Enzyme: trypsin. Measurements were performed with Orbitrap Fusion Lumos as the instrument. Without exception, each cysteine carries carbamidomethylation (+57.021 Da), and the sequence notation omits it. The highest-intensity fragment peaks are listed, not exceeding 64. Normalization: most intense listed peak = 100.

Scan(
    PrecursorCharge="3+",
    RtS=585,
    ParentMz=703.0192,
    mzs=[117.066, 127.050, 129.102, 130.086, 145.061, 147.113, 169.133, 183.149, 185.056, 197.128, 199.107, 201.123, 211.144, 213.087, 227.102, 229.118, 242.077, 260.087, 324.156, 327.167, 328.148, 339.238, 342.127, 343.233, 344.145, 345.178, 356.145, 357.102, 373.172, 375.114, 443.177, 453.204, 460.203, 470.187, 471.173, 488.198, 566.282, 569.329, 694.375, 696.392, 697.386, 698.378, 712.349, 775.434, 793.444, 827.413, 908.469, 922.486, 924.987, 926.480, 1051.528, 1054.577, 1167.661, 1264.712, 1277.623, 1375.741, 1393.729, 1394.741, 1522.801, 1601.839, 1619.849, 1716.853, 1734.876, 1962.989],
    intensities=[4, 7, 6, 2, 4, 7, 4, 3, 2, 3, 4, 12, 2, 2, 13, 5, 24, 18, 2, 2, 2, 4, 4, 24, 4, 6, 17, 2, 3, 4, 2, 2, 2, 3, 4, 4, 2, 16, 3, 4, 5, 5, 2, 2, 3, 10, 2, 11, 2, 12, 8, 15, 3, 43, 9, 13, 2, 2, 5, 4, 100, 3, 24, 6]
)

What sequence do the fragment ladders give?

The precursor at m/z 703.0192, charge 3+, has a neutral mass of 2106.036 Da.

y series read C-terminus first; origin at water plus a proton (19.018):
y1 147.113: +128.095 = K
y3 343.233: +196.120 = a gap, perhaps P + V
y5 569.329: +226.096 = a gap, perhaps E + P
y7 827.413: +258.084 = possibly E + E
y8 926.480: +99.067 = V
y9 1054.577: +128.097 = K
y10 1167.661: +113.084 = L/I
y11 1264.712: +97.051 = P
y13 1522.801: +258.089 = possibly E + E
y14 1619.849: +97.048 = P
y15 1734.876: +115.027 = D
y17 1962.989: +228.113 = a gap, perhaps D + L/I, or E + V, or M + P
Whole peptide (MH+) minus the last y ion: 144.05 = a gap, perhaps G + S

b ladder, read from the N-terminal end, beginning with a proton (1.007):
b2 145.061: +144.054 = a gap, perhaps G + S
b3 260.087: +115.026 = D
b4 373.172: +113.085 = L/I
b5 488.198: +115.026 = D

Combined: [144.054 Da]DLDP[258.089 Da]PLKV[258.084 Da][226.096 Da][196.120 Da]K. These steps give only the mass of each gap. I and L are not distinguished.

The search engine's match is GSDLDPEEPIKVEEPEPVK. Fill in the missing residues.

144.054: GS, 144.053 by calculation
258.089: EE, 258.085 by calculation
258.084: EE, 258.085 by calculation
226.096: PE, 226.095 by calculation
196.120: PV, 196.121 by calculation
Calculated mass 2106.037 Da; observed 2106.036 Da.

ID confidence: 0.99
Annotated peaks: 117.066 is a2; 127.050 is b2-H2O; 129.102 is y1-H2O; 130.086 is y1-NH3; 145.061 is b2; 147.113 is y1; 169.133 is int PV-CO; 183.149 is int PI-CO; 197.128 is int PV; 199.107 is int PE-CO; 201.123 is int DL-CO; 211.144 is int PI; 213.087 is int DP; 227.102 is int PE; 229.118 is int DL; 242.077 is b3-H2O; 260.087 is b3; 324.156 is int PEP; 339.238 is int PIK; 342.127 is int DPE; 343.233 is y3; 344.145 is int DLD; 345.178 is a4; 356.145 is int PEE; 373.172 is b4; 460.203 is a5; 470.187 is b5-H2O; 471.173 is int DPEE; 488.198 is b5; 566.282 is int PEEPI; 569.329 is y5; 694.375 is int PEEPIK; 696.392 is int PIKVEE; 697.386 is y12^2; 827.413 is y7; 908.469 is y8-H2O; 926.480 is y8; 1054.577 is y9; 1167.661 is y10; 1264.712 is y11; 1375.741 is y12-H2O; 1522.801 is y13; 1601.839 is y14-H2O; 1619.849 is y14; 1716.853 is y15-H2O; 1734.876 is y15; 1962.989 is y17